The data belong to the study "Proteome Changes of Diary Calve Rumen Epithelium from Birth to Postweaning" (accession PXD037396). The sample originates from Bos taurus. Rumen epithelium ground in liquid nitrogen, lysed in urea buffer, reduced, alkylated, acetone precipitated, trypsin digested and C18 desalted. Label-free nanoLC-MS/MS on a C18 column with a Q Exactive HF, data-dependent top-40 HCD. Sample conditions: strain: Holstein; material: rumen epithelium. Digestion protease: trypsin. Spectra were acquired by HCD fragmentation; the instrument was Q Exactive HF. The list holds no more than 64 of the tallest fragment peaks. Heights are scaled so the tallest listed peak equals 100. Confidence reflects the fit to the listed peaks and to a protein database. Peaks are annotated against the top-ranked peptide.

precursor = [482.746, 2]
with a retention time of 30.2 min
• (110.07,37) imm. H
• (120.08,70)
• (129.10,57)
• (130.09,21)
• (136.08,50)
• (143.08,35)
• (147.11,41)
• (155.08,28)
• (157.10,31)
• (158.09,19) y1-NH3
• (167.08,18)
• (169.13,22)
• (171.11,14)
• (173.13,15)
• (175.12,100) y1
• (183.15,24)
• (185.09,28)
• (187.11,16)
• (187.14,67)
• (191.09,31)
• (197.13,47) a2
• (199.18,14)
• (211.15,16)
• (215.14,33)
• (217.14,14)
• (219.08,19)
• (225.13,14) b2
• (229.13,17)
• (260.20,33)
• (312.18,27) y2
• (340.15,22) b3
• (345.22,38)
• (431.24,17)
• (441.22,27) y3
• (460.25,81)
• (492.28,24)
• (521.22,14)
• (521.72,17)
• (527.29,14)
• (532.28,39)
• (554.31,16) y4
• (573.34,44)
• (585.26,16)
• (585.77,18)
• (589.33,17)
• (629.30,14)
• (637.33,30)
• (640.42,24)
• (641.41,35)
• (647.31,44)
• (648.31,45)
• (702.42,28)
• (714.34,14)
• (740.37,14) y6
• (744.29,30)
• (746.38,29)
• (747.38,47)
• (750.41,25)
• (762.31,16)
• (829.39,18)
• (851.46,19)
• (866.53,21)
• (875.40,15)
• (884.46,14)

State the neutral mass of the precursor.
963.477 Da, from (m/z − 1.00728) × 2.

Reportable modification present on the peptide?
Yes, report cyclisation to pyroglutamate on the N-terminus.

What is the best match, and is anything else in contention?
* (pyro)-QLDALEHR - confident
Probable second peptide in the scan: EMDRETLIDVAR [z=3] - 345.22 = y3, 460.25 = y4, 573.34 = y5, 762.31 = b6